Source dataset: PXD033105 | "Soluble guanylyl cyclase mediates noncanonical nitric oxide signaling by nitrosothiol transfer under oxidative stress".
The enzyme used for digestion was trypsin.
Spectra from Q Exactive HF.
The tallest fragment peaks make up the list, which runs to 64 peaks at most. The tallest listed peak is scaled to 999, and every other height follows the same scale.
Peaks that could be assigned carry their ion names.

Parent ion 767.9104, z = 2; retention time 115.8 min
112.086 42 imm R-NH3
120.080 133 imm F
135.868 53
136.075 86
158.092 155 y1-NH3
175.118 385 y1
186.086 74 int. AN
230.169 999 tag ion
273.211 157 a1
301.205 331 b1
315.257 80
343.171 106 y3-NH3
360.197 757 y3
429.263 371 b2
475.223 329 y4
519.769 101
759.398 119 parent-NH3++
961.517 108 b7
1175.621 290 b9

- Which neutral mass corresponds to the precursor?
  The value is 1533.806 Da, the product of (m/z − 1.00728) and 2.

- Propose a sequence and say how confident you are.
  (tmt)-AQIFANSVDNAR, probability 0.99

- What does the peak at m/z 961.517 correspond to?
  m/z 961.517, ion b7, the first 7 residues (AQIFANS), charge 1+.

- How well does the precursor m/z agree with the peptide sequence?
  m/z calculated: 767.9124. Resulting error: -2.6 ppm.